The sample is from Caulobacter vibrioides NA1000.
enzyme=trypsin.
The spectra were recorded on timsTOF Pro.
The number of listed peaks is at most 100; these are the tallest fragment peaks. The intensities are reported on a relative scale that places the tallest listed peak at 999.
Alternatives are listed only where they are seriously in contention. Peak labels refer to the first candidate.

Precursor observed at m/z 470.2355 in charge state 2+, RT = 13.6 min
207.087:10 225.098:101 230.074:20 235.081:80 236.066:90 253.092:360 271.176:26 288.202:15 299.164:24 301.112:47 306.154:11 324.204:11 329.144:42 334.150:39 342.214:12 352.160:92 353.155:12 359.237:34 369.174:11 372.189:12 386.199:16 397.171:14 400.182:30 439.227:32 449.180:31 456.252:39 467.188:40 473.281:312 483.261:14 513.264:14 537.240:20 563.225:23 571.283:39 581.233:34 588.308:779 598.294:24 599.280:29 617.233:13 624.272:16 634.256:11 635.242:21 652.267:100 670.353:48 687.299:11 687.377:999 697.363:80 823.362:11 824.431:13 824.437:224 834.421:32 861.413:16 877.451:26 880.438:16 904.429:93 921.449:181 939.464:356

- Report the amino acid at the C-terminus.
  It is arginine (R).

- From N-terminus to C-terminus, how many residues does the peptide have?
  It contains 8 residues.

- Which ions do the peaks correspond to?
  687.377 is y6, 588.308 is y5, 253.092 is b2, 939.464 is parent, 473.281 is y4, 824.437 is y7, 225.098 is a2, 652.267 is b6, 352.160 is b3, 235.081 is b2-H2O, 670.353 is y6-NH3, 301.112 is int DNA, 329.144 is int VDN, 467.188 is b4, 456.252 is y4-NH3, 334.150 is b3-H2O, 571.283 is y5-NH3, 359.237 is y3, 581.233 is b5, 449.180 is b4-H2O, 400.182 is int VDNA, 271.176 is y2-NH3, 563.225 is b5-H2O, 635.242 is b6-NH3, 624.272 is a6, 288.202 is y2, 342.214 is y3-NH3, 634.256 is b6-H2O

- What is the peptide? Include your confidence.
  DHVDNAIR
P(correct): 99%
Next best: none

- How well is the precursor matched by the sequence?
  The calculated m/z equals 470.2358; accordingly, the error equals -0.6 ppm.

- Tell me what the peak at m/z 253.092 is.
  What appears at m/z 253.092 is b2, namely the first 2 residues (DH), charge 1+.

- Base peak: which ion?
  The peak at m/z 687.377 belongs to y6, i.e. the last 6 residues (VDNAIR), charge 1+.